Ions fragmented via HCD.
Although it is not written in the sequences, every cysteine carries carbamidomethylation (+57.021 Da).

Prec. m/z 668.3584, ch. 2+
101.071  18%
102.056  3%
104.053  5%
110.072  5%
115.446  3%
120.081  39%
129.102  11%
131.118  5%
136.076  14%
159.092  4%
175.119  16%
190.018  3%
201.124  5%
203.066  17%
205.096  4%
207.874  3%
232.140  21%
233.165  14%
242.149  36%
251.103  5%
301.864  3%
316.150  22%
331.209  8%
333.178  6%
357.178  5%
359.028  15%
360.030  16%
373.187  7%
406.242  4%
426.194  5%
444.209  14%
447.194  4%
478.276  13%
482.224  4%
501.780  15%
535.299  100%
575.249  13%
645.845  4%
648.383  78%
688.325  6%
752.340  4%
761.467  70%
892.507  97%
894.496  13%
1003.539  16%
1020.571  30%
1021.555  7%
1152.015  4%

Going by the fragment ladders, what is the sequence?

For precursor m/z 668.3584 and charge 2+: neutral mass 1334.702 Da.

Take water plus a proton (19.018) as the start and read the y series from the C-terminus:
y1 175.119: +156.101 = R
y2 232.140: +57.021 = G
y3 331.209: +99.069 = V
y4 478.276: +147.067 = F
y5 535.299: +57.023 = G
y6 648.383: +113.084 = L/I
y7 761.467: +113.084 = L/I
y8 892.507: +131.040 = M
y9 1020.571: +128.064 = Q
Whole peptide (MH+) minus the last y ion: 315.14 = maybe E + W; order not shown

From the N-terminus, the b series, with one proton (1.007) as its origin:
b2 203.066: +202.059 = maybe A + M, or D + S; order not shown
b3 316.150: +113.084 = L/I
b4 444.209: +128.059 = Q
b5 575.249: +131.040 = M

Together the steps give <gap 202.059>LQMLLGFVGR, with each open stretch written as its mass. L is written for L/I.

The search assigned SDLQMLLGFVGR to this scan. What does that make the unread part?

202.059: SD, 202.059 by calculation
The whole peptide comes to 1334.702 Da, against 1334.702 measured.

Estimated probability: 0.99
Fragment matches:
101.071  Q immonium
104.053  M immonium
120.081  F immonium
175.119  y1
203.066  b2
205.096  int. GF
232.140  y2
242.149  int. LQ
316.150  b3
331.209  y3
357.178  int. DLQ
426.194  b4-H2O
444.209  b4
478.276  y4
535.299  y5
575.249  b5
648.383  y6
761.467  y7
892.507  y8
1003.539  y9-NH3
1020.571  y9